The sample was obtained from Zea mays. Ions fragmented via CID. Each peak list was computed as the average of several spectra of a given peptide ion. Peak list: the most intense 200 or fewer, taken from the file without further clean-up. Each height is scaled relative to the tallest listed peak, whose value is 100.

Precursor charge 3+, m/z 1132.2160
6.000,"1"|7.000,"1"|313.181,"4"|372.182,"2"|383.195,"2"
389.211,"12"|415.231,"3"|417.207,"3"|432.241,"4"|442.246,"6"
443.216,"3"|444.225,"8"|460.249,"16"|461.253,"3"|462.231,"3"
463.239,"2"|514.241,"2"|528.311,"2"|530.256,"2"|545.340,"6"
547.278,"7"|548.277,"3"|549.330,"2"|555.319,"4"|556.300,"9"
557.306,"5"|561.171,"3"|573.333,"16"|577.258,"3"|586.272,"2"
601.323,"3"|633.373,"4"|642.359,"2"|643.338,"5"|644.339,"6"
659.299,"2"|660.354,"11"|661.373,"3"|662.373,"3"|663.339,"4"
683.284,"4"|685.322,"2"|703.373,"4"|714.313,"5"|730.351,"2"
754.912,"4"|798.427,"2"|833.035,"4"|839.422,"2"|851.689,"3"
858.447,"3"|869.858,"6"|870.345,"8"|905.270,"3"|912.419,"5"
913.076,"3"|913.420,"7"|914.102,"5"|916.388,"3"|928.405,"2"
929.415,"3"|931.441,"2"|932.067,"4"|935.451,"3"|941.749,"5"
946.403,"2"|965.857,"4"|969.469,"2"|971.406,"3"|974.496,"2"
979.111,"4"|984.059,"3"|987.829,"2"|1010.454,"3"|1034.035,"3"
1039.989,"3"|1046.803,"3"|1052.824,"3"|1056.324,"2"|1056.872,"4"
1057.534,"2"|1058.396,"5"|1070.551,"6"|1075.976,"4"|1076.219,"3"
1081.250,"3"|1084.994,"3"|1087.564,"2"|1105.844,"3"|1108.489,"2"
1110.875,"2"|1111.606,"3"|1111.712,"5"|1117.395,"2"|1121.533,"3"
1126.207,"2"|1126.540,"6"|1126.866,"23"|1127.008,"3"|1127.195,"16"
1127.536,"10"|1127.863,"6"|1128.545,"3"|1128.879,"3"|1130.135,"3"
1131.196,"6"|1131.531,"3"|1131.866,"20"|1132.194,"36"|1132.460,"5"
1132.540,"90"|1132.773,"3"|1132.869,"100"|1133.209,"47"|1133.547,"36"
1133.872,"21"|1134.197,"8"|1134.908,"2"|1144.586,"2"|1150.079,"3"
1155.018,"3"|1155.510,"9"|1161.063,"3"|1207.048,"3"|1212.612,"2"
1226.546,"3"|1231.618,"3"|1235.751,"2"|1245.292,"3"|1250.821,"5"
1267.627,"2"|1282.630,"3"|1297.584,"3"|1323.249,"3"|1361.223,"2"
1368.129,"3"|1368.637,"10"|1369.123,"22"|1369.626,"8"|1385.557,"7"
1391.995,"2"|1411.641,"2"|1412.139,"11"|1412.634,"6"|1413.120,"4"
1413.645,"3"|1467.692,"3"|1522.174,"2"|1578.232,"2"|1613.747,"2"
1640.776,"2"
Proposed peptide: QLFALSPTEVGSLISLGPAESC[+57.0215]EFFHDPSMK (90%)
Elemental formula: C152H232N36O48S2; Calculated mass: 3393.6261 Da
Peaks accounted for: 1132.869 p^3+ iso2 | 1132.540 p^3+ iso1 | 1133.209 p^3+ iso3 | 1132.194 p^3+ | 573.333 b5 | 460.249 b4 | 389.211 b3 | 660.354 b6 | 556.300 b5-17 | 870.345 y15^2+ iso1 | 444.225 y4-18 | 442.246 b4-18 | 545.340 a5 | 869.858 y15^2+ | 1126.540 y20^2+ | 643.338 b6-17 | 557.306 b5-17 iso1 | 714.313 y6 | 555.319 b5-18 | 443.216 b4-17 | 1155.018 y21^2+ | 461.253 b4 iso1 | 858.447 b8 | 1368.129 y25^2+ | 462.231 y4 | 577.258 y5 | 642.359 b6-18 | 1411.641 y26^2+ | 372.182 b3-17 | 969.469 b9-18 | 1212.612 b12-18 | 1126.207 p-18^3+